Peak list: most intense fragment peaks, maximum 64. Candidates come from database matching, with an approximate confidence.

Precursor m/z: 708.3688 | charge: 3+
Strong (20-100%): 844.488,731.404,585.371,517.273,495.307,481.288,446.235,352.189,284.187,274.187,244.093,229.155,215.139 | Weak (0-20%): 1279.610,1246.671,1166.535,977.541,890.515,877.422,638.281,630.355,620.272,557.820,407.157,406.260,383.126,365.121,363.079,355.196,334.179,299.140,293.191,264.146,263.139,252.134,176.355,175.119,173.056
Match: YYSAHVGVMTGLLTLAGDVR
Probability correct: 90%
Formula: C95H151N25O28S | Mass error: -1.7 ppm | Matched intensity: 36% | Bond coverage: 9 of 19 | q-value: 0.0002 | Protein match: PorV/PorQ family protein (MXAN_1424, Q1DCE2) | Position in protein: 182-201 | Observed mass: 2122.085 Da
Peak annotations: 175.119: y1, 274.187: y2, 446.235: y4, 517.273: y5, 630.355: y6, 731.404: y7, 844.488: y8, 1246.671: y12, 877.422: b8, 1166.535: b11, 1279.610: b12, 299.140: a2, 244.093: AGD internal

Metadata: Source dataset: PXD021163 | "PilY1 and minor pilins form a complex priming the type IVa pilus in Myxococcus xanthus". Sampled organism(s): Myxococcus xanthus DK 1622. Conditions of this sample: strain: DK1622 derivative. enzyme=trypsin. Acquisition was done on Q Exactive.